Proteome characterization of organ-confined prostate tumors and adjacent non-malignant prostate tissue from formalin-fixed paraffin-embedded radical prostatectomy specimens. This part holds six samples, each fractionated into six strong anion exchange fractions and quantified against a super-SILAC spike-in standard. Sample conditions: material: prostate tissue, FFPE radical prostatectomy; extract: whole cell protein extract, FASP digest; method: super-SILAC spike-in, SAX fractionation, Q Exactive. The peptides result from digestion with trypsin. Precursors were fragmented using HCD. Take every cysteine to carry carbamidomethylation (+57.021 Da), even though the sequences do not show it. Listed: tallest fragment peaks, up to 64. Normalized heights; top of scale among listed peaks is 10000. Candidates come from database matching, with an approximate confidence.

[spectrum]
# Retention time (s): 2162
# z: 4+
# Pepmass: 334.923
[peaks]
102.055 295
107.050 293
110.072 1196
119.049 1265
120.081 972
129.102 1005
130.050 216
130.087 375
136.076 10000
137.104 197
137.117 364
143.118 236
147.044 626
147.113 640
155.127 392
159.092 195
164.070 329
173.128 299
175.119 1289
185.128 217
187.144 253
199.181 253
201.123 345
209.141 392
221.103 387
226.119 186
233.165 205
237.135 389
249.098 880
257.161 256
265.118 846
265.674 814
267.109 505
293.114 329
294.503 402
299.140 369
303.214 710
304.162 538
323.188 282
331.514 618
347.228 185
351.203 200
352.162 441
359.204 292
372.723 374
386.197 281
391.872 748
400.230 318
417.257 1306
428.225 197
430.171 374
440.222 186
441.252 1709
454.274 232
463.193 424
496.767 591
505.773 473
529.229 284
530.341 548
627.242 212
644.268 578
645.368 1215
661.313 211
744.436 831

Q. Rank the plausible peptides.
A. YYEHVDINKR (99%)

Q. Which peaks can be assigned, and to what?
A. y1 at 175.12 | y2 at 303.21 | y3 at 417.26 | y4 at 530.34 | y4^2 at 265.67 | y5 at 645.37 | y5^2 at 323.19 | y6 at 744.44 | y6^2 at 372.72 | y7^2 at 441.25 | y7^3 at 294.50 | y8^2 at 505.77 | y9^3 at 391.87 | y3-NH3 at 400.23 | y4-NH3^2 at 257.16 | y8-H2O^2 at 496.77 | a2 at 299.14 | int. HV-CO at 209.14 | int. HV at 237.14 | int. EH-H2O at 249.10 | int. YE-CO at 265.12 | int. EH at 267.11 | int. YE at 293.11 | int. HVD at 352.16 | int. YEH at 430.17 | imm(E) at 102.06 | imm(H) at 110.07 | imm(Y) at 136.08

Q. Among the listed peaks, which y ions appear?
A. y1, y2, y3, y4, y5, y6, y7, y8 and y9.

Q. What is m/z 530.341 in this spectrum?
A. m/z 530.341 is assigned as y4, that is, the last 4 residues (INKR), charge 1+.

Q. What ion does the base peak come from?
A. m/z 136.076 is imm(Y): the immonium ion of tyrosine.

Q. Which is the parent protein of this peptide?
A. AP-4 complex subunit sigma-1 (AP4S1, Q9Y587), residues 19 to 28.